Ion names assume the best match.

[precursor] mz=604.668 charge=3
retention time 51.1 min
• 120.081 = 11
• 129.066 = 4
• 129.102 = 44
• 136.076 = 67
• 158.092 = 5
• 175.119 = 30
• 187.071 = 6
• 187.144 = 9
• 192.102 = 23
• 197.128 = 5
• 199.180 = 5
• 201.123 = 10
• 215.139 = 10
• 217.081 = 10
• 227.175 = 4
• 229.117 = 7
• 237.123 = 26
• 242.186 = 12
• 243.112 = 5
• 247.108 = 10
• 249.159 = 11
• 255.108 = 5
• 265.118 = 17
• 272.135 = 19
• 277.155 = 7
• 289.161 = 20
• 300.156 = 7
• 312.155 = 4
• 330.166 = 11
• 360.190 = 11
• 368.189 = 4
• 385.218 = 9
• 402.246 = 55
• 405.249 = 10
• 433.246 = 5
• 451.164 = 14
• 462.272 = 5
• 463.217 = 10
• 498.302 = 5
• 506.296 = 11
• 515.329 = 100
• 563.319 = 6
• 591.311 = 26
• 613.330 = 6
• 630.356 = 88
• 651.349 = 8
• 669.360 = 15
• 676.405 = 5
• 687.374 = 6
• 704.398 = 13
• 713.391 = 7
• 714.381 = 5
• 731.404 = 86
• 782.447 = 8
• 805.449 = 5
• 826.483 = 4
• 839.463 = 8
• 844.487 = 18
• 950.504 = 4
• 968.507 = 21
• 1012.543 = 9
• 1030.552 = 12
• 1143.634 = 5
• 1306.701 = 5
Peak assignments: 175.119: y1 +R; 289.161: y2 +N; 402.246: y3 +L; 515.329: y4 +L; 630.356: y5 +D; 731.404: y6 +T; 844.487: y7 +L; 1030.552: y9 +GE; 1143.634: y10 +I; 1306.701: y11 +Y; 265.118: b2 +YT; 506.296: b4 +IK; 669.360: b5 +Y; 782.447: b6 +I; 839.463: b7 +G; 968.507: b8 +E; 158.092: y1-17; 272.135: y2-17; 385.218: y3-17; 498.302: y4-17; 613.330: y5-17; 713.391: y6-18; 714.381: y6-17; 826.483: y7-18; 1012.543: y9-18; 563.319: y10-18^2; 247.108: b2-18; 360.190: b3-18; 651.349: b5-18; 950.504: b8-18; 237.123: a2; 187.071: internal GE; 187.144: internal TI-28; 197.128: internal TI-18; 199.180: internal LL-28; 201.123: internal DL-28; 215.139: internal TI; 217.081: internal TD; 227.175: internal LL; 229.117: internal DL; 242.186: internal IK; 249.159: internal YI-28; 277.155: internal YI; 300.156: internal IGE; 312.155: internal LTD-18; 330.166: internal LTD; 405.249: internal IKY; 462.272: internal KYIG; 463.217: internal YIGE; 136.076: immonium Y
Peptide call: YTIKYIGELTDLLNR
Chance of being right: 99%
Competing matches: none found
Modifications: none
Elemental formula: C83H134N20O25
Measured neutral mass: 1810.982 Da
Stretches of unproven order: Y1-T2, I3-K4

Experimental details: Fragmentation type: HCD. Origin: chemical peptide synthesis.